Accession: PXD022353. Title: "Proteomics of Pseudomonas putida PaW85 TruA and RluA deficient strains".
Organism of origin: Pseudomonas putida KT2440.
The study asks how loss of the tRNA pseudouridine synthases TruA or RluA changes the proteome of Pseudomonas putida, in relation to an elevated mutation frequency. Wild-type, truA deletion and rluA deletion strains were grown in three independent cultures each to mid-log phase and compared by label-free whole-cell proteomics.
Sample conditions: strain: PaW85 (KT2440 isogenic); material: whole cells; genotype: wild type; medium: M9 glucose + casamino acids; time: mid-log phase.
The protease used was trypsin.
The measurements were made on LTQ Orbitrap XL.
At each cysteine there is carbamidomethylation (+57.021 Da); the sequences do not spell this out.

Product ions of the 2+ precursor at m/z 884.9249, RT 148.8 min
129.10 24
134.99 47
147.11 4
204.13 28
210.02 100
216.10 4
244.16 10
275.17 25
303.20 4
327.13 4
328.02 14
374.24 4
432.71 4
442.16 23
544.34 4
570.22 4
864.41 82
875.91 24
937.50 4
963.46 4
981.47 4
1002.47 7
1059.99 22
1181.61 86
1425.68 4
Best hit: QSQDEPFTEYGLVAGK, firm
PTMs: none; Elemental formula: C78H117N19O28; Mass error: +2.1 ppm; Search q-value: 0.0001; Organism: Pseudomonas putida; Measured neutral mass: 1767.835 Da
Peak assignments: 147.11 [y1] | 204.13 [y2] | 275.17 [y3] | 374.24 [y4] | 544.34 [y6] | 937.50 [y9] | 1181.61 [y11] | 1425.68 [y13] | 216.10 [b2] | 129.10 [y1-H2O] | 327.13 [b3-NH3] | 442.16 [b4-NH3] | 570.22 [b5-H2O] | 875.91 [p-H2O²⁺]